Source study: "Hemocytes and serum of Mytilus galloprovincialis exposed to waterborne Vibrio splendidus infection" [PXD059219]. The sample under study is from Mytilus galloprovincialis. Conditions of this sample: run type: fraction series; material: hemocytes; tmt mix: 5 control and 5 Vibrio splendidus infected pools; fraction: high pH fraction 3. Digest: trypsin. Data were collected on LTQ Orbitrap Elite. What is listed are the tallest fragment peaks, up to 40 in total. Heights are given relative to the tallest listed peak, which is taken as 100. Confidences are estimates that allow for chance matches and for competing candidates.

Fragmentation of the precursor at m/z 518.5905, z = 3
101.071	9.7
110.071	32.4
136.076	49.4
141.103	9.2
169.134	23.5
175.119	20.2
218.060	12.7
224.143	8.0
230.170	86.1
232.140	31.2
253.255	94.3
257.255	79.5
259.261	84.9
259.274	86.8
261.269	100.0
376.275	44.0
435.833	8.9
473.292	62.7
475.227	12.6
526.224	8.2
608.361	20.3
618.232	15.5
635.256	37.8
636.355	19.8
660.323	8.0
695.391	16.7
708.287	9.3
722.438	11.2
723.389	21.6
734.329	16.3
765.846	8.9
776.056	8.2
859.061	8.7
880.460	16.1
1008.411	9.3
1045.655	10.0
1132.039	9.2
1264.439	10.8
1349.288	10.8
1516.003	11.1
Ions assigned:
175.119,y1
232.140,y2
475.227,y5
635.256,y6
734.329,y7
473.292,b2
636.355,b3
723.389,b4
618.232,y6-NH3
608.361,a3
695.391,a4
136.076,immonium Y
230.170,tag ion
Best hit: K(tmt)DYSPVC(cam)GADGR [near certain]
Calculated mass: 1552.7507 Da
Intensity explained: 36%
Backbone bonds with an ion: 8 of 11
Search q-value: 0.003
Protein's organism: Mytilus galloprovincialis
Precursor neutral mass: 1552.750 Da